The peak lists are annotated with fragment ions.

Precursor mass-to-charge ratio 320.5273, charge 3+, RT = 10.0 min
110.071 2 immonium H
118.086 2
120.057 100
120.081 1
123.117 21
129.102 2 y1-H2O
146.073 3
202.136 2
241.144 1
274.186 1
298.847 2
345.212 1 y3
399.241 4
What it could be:
1. VLHAPPPTK | 45%
2. KKQGWITV | 5%
3. none of these | 50%
The fragments do not clearly separate these candidates.

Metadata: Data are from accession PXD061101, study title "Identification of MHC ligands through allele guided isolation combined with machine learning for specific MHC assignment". Source organism: Homo sapiens. Experimental condition: strain: LP-1; material: cell line MHC class I immunopeptides; extract: 20% acetonitrile C18 elution. Protease treatment was omitted before the peptides were measured. Mass spectrometer: Q Exactive. Fragmentation method: HCD.